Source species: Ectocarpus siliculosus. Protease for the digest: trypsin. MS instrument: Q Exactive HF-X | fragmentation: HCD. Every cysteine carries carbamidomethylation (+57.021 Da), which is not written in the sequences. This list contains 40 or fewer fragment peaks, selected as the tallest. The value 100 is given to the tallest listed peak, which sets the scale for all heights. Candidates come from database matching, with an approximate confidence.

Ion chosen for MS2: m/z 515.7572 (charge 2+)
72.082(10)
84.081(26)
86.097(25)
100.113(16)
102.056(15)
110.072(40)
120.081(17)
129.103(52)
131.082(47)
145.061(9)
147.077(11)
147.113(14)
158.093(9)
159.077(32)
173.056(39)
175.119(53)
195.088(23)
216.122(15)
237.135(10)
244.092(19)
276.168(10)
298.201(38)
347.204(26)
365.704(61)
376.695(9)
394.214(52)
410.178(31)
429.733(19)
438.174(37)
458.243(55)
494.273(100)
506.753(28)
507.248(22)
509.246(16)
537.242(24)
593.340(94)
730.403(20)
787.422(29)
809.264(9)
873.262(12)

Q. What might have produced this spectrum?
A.
#1 DGAGHVFATR: confident, 99%

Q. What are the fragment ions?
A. {"175.119": "y1", "276.168": "y2", "347.204": "y3", "494.273": "y4", "593.340": "y5", "730.403": "y6", "365.704": "y6^2", "787.422": "y7", "394.214": "y7^2", "429.733": "y8^2", "458.243": "y9^2", "173.056": "b2", "244.092": "b3", "438.174": "b5", "537.242": "b6", "158.093": "y1-NH3", "145.061": "a2", "410.178": "a5", "509.246": "a6", "506.753": "prec-H2O^2", "507.248": "prec-NH3^2", "195.088": "int GH", "237.135": "int HV", "72.082": "immonium V", "110.072": "immonium H", "120.081": "immonium F"}